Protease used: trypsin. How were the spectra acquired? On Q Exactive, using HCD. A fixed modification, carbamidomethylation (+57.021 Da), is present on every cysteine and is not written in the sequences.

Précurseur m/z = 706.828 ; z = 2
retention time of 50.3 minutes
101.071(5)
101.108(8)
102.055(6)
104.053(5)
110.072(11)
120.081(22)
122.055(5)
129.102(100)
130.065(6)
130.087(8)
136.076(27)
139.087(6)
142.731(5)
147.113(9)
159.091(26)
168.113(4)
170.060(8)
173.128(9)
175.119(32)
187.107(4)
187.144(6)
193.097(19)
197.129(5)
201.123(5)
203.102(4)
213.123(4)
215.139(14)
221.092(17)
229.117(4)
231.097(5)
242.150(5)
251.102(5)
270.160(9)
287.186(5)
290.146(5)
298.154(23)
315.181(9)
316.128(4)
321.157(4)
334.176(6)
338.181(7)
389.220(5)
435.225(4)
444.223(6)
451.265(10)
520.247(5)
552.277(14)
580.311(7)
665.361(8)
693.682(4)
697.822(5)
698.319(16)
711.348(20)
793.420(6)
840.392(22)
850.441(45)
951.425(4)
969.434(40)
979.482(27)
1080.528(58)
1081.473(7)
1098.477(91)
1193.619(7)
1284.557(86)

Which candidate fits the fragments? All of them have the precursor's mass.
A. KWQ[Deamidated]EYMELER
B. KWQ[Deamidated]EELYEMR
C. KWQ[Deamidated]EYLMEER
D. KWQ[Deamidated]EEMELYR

Choose D, KWQ[Deamidated]EEMELYR. Matching the b and y ions to the spectrum gives 7 for A, 8 for B, 7 for C and 11 for D.

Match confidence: 99%
Fragment annotation:
ion	m/z
y(1)	175.119
y(2)	338.181
y(3)	451.265
y(4)	580.311
y(5)	711.348
y(6)	840.392
y(7)	969.434
y(8)	1098.477
y(9)	1284.557
b(2)	315.181
b(3)	444.223
y(2)-NH3	321.157
y(7)-H2O	951.425
b(2)-NH3	298.154
a(1)	101.108
a(2)	287.186
p-H2O++	697.822
p-NH3++	698.319
int. WQ[Deamidated]	316.128
imm(E)	102.055
imm(M)	104.053
imm(Y)	136.076
imm(W)	159.091